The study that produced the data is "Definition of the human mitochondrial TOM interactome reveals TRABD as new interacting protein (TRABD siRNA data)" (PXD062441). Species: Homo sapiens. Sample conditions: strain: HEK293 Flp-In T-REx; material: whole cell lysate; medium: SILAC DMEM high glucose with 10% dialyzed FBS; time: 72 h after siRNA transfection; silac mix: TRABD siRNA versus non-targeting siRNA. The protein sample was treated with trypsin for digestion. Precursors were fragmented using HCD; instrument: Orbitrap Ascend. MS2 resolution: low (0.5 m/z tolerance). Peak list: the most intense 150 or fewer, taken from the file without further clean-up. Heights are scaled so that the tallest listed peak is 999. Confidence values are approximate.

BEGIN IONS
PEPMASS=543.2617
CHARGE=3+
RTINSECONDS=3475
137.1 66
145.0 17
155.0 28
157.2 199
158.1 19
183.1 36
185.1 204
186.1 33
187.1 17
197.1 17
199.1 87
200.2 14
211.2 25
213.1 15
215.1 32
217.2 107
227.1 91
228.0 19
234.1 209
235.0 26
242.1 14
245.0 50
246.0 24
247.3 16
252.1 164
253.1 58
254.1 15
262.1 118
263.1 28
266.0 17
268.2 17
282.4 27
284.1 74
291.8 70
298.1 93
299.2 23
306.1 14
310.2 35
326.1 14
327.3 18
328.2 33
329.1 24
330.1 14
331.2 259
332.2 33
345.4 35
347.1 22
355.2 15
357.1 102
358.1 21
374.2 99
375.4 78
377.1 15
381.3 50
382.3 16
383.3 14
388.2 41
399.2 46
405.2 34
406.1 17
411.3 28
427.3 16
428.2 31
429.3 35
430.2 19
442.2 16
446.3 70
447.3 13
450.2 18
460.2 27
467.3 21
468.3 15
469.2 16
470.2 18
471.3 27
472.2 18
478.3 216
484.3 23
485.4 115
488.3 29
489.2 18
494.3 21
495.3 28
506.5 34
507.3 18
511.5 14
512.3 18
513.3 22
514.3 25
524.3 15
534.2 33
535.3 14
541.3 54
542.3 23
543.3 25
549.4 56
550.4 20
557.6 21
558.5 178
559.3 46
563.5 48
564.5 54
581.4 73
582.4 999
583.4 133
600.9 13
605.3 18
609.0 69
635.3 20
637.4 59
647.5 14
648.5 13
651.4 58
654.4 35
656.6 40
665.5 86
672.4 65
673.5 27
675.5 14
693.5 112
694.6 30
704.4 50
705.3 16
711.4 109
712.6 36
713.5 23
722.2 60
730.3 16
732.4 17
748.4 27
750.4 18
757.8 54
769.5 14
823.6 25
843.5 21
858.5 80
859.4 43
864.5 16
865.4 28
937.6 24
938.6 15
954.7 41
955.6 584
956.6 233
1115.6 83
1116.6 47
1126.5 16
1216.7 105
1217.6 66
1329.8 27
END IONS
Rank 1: SGPLFNFDVHDDVR(+10.01)
Posterior probability: 0.90
Molecular formula: C66[13C]6H104N16[15N]4O23; Theoretical neutral mass: 1626.7666 Da; Mass error: -2.0 ppm; Protein match: Protein FAM50A (FAM50A, Q14320); Precursor neutral mass: 1626.763 Da; Residues whose order the peaks leave open: S1-L4, F5-F7, D8-V9
Explained peaks: y(1) = 185.1 | y(2) = 284.1 | y(10)²⁺ = 637.4 | y(5) = 651.4 | y(3) = 399.2 | y(7) = 865.4 | y(4) = 514.3